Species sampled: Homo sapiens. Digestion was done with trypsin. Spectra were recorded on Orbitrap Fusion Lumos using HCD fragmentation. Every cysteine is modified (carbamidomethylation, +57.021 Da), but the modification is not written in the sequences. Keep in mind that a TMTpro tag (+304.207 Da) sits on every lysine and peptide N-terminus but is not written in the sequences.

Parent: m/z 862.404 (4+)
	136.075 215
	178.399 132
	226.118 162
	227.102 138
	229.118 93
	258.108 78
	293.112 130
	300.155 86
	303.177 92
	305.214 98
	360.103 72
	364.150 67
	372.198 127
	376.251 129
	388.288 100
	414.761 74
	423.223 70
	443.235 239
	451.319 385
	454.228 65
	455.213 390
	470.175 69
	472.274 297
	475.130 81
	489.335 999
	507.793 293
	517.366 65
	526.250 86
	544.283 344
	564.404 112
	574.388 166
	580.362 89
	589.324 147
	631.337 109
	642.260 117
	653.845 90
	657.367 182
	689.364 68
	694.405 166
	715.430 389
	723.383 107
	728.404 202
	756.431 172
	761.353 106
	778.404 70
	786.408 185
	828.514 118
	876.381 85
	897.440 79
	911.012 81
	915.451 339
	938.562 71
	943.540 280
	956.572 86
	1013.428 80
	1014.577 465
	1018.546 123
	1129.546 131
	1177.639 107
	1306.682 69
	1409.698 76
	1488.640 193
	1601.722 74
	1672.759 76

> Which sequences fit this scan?
AIPELDAYEAEGLALDDEDVEELTAS(+79.97)QR
How sure: high, 99%

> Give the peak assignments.
y2 +QR (303.177), y3 +S(+79.97) (470.175), y5 +TA (642.260), y8 +EEL (1013.428), b1 +A (376.251), b2 +I (489.335), b4 +PE (715.430), b5 +L (828.514), b6 +D (943.540), b7 +A (1014.577), b8 +Y (1177.639), b9 +E (1306.682), y3-H3PO4 (372.198), y4-H3PO4 (443.235), y5-H3PO4 (544.283), y6-H3PO4 (657.367), y7-H3PO4 (786.408), y8-H3PO4 (915.451), y10-H3PO4 (1129.546), y13-H3PO4 (1488.640), y14-H3PO4 (1601.722), y15-H3PO4 (1672.759), int(PE) (227.102), int(LD) (229.118), int(AEG) (258.108), int(YE) (293.112), int(LDA) (300.155), int(DDE) (360.103), int(AYE) (364.150), int(PELD) (455.213), int(DDED) (475.130), int(PELDA) (526.250), Y immonium (136.075), tag ion (305.214)

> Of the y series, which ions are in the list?
y2, y3, y5 and y8.